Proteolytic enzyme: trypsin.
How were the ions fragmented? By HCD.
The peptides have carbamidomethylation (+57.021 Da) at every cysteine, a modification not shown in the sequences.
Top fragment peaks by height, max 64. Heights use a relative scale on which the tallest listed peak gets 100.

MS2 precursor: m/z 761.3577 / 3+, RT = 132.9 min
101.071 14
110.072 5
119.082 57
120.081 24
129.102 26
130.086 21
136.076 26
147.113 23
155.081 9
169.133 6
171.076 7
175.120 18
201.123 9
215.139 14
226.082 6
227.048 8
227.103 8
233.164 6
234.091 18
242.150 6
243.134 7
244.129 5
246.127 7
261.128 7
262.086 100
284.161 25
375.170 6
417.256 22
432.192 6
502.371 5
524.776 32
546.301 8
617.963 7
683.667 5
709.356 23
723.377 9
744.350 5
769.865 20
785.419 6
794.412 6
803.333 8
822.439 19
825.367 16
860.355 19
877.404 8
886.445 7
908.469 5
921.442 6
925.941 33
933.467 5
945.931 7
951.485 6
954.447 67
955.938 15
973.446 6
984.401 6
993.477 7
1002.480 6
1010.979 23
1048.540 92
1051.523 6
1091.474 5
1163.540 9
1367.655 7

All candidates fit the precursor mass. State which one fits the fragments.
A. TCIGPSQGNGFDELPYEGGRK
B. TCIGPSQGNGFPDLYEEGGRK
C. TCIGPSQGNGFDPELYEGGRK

Final answer: C, TCIGPSQGNGFDPELYEGGRK. b and y ions that find a matching peak: 15 for A, 13 for B and 17 for C.

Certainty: confident, 99%
Peak identities: 262.086 (b2), 1048.540 (y9), 954.447 (y18(2+)), 925.941 (y17(2+)), 524.776 (y9(2+)), 136.076 (immonium Y), 129.102 (y1-H2O), 120.081 (immonium F), 1010.979 (y19(2+)), 709.356 (y6), 147.113 (y1), 417.256 (y4), 130.086 (y1-NH3), 769.865 (y14(2+)), 822.439 (y7), 234.091 (a2), 825.367 (y15-NH3(2+)), 215.139 (int EL-CO), 101.071 (immonium Q), 155.081 (int GP), 227.103 (int PE), 877.404 (y16(2+)), 546.301 (y5), 243.134 (int EL), 945.931 (y18-NH3(2+)), 1367.655 (y12), 375.170 (b3), 951.485 (y8), 432.192 (b4), 1002.480 (y19-NH3(2+)), 933.467 (y8-H2O)